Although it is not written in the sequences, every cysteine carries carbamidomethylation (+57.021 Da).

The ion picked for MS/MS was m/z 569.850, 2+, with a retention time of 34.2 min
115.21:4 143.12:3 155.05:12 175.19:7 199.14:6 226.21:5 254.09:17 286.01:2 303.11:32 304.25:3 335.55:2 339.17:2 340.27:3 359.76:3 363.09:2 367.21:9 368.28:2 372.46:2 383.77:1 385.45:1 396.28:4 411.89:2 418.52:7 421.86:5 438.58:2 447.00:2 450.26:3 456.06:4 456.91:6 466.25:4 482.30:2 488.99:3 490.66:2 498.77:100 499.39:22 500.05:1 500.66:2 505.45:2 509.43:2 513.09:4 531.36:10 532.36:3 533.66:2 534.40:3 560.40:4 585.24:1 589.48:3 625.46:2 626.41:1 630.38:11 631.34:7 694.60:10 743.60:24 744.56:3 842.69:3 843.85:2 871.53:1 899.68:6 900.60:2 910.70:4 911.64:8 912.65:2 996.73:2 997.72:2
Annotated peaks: y9++ = 498.77, y2 = 303.11, y6 = 743.60, y5 = 630.38, y4 = 531.36, y1 = 175.19, y8 = 899.68, y7++ = 421.86, b5 = 396.28, a2 = 115.21, y10++ = 534.40, b2 = 143.12, y4 iso1 = 532.36, y6 iso1 = 744.56, y7 = 842.69, y6++ = 372.46, y8 iso1 = 900.60, y7 iso1 = 843.85
Interpretation: AAPGVLVIDKR
Conf.: 0.99
Modifications: none
Chemical formula: C51H91N15O14
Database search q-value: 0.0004
Neutral mass: 1137.685 Da

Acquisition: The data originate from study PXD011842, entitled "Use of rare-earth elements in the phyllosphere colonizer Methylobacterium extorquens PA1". Sample source (organism): Methylorubrum extorquens PA1. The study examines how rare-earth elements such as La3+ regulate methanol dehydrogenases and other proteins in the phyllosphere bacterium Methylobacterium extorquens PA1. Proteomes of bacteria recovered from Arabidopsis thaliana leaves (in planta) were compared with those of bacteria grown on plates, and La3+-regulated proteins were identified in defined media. Experimental condition: strain: PA1; material: bacterial cells. Proteolytic enzyme: trypsin. These are HCD spectra acquired on Orbitrap Fusion. Expect fragment mass errors of up to 0.5 m/z.